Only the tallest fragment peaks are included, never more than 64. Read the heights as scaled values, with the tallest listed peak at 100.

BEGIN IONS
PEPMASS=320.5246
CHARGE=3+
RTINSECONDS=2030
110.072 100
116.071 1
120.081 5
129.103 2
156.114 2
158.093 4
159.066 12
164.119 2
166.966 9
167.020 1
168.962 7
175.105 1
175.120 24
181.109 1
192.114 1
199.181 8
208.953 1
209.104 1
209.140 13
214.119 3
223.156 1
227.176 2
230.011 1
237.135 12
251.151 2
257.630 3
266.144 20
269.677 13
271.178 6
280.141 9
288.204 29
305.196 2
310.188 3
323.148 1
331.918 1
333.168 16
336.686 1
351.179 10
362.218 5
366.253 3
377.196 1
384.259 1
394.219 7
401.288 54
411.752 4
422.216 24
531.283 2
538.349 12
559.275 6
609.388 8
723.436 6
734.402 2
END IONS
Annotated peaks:
| m/z | ion |
|---|---|
| 175.120 | y1 |
| 288.204 | y2 |
| 401.288 | y3 |
| 538.349 | y4 |
| 269.677 | y4++ |
| 609.388 | y5 |
| 305.196 | y5++ |
| 362.218 | y6++ |
| 411.752 | y7++ |
| 237.135 | b2 |
| 351.179 | b3 |
| 422.216 | b4 |
| 559.275 | b5 |
| 280.141 | b5++ |
| 336.686 | b6++ |
| 158.093 | y1-NH3 |
| 271.178 | y2-NH3 |
| 384.259 | y3-NH3 |
| 333.168 | b3-H2O |
| 209.140 | a2 |
| 394.219 | a4 |
| 531.283 | a5 |
| 181.109 | AH-CO internal |
| 199.181 | LI-CO internal |
| 209.104 | AH internal |
| 214.119 | VN internal |
| 223.156 | HL-CO internal |
| 227.176 | LI internal |
| 251.151 | HL internal |
| 323.148 | NAH internal |
| 110.072 | imm(H) |
Top hit: HVNAHLIR 99%
Mods: none
Chemical formula: C42H70N16O10
Theoretical neutral mass: 958.5461 Da
Error: +6.1 ppm
Protein's organism: Homo sapiens
Neutral mass: 958.552 Da
Residues whose order the peaks leave open: none

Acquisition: The biological source of the sample is Homo sapiens. The experiment used HCD for fragmentation.